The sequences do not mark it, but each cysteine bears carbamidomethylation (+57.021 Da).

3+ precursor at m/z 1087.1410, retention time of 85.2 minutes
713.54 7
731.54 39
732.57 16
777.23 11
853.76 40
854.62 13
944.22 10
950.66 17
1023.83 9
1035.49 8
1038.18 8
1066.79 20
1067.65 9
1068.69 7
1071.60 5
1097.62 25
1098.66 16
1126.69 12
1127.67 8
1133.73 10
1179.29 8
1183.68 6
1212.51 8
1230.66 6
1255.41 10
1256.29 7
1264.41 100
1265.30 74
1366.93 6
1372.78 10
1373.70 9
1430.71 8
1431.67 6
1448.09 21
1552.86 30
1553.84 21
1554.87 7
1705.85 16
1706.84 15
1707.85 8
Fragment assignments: b8 (731.54), b8+i (732.57), b17^2 (777.23), b21^2 (1023.83), b12 (1126.69), b12+i (1127.67), b13 (1183.68), b17 (1552.86), b17+i (1553.84), b19-NH3 (1705.85), b19-NH3+i (1706.84)
Peptide call: GPP(+15.99)GHLGVP(+15.99)GPQGPSGQP(+15.99)GYCDP(+15.99)SSCSAYGVR
Confidence: 0.30

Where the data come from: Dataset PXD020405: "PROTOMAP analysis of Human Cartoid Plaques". In terms of species, the sample is from Homo sapiens. Recorded for this sample: material: carotid atherosclerotic plaque tissue; clinical group: carotid atherosclerosis; method: SDS-PAGE in-gel tryptic digest, label-free LC-MS/MS; fraction: gel band 1. The peptides come from proteins digested with trypsin. Fragmentation | CID. Fragments were measured at unit resolution, so match them within 0.5 m/z.